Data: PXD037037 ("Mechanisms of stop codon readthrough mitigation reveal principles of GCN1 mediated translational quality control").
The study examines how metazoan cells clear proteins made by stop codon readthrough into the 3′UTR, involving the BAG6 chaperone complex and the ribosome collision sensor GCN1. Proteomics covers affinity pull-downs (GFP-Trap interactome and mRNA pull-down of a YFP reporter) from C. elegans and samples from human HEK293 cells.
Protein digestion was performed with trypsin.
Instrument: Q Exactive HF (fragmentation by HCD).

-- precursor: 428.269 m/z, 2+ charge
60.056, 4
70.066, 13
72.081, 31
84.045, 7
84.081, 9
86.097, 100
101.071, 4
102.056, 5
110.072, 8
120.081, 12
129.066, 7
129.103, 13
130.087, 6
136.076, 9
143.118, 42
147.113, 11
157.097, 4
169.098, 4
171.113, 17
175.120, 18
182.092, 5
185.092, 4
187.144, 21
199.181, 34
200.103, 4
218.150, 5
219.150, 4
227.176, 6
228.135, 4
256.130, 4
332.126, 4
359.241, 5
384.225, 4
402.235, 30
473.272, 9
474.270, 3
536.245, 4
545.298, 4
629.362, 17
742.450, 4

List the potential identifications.
ILGVAPSAK [almost certain, 99%]

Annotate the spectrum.
y1 (147.11), y2 (218.15), y4 (402.24), y5 (473.27), y7 (629.36), y8 (742.45), b2 (227.18), y1-H2O (129.10), y1-NH3 (130.09), y4-H2O (384.23), y5-H2O++ (228.14), a2 (199.18), int. LG-CO (143.12), int. GV (157.10), int. AP (169.10), int. LG (171.11), int. PS (185.09), int. APS (256.13), immonium P (70.07), immonium V (72.08), immonium K-NH3 (84.08), immonium L/I (86.10)